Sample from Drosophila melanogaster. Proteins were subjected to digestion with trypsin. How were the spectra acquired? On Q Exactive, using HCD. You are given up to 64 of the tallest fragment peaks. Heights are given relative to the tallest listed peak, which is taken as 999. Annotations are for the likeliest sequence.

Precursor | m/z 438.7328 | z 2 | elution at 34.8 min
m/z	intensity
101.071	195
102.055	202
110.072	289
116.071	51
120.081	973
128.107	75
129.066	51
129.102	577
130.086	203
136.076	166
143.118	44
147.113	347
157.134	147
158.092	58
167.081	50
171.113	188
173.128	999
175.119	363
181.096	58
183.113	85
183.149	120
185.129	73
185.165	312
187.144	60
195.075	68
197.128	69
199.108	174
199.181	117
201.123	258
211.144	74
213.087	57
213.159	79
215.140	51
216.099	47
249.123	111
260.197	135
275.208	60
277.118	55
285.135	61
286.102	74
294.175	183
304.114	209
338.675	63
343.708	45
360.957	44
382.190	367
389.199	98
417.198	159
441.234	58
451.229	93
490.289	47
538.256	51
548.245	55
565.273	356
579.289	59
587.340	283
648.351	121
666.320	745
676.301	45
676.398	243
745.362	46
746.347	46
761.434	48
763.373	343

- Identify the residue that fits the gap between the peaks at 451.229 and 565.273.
  Observed difference: 114.044. Matching residue: asparagine (N). Residue mass: 114.043.

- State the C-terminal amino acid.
  It is arginine (R).

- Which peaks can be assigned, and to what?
  y1 (175.119) | y3 (451.229) | y4 (565.273) | y5 (666.320) | y6 (763.373) | y6^2+ (382.190) | b2 (211.144) | y1-NH3 (158.092) | y4-NH3 (548.245) | y6-H2O (745.362) | y6-NH3 (746.347) | a2 (183.149) | immonium E (102.055) | immonium F (120.081)

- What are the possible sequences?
  LPTNFER
How sure: confident
Competing matches: n/a

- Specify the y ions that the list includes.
  y1, y3, y4, y5 and y6.

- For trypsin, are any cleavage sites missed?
  Zero missed sites.

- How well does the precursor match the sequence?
  Calculated m/z 438.7323 implies an error of +1.1 ppm.

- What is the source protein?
  non-specific serine/threonine protein kinase (msn, Q9W002), residues 803 to 809.